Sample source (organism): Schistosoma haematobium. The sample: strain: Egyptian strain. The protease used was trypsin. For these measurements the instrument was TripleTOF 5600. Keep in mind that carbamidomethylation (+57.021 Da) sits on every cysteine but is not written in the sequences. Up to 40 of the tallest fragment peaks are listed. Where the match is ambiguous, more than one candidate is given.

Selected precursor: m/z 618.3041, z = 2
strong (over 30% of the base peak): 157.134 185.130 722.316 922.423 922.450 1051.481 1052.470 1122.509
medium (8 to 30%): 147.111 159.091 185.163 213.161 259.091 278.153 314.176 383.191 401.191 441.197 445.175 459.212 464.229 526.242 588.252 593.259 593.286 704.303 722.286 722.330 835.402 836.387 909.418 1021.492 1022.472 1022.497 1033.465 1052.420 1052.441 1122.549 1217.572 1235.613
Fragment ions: y1 +K at 147.111, y2 +M at 278.153, y3 +W at 464.229, y4 +E at 593.286, y5 +E at 722.316, y6 +I at 835.402, y7 +S at 922.423, y8 +E at 1051.481, y8^2+ at 526.242, y9 +A at 1122.509, b2 +LA at 185.130, b3 +E at 314.176, y5-18 at 704.303, y8-18 at 1033.465, b4-18 at 383.191, a2 at 157.134, EE internal at 259.091, imm(W) at 159.091
Proposed sequence: LAESIEEWMK, probability 0.50; or LAESLEEWMK, probability 0.50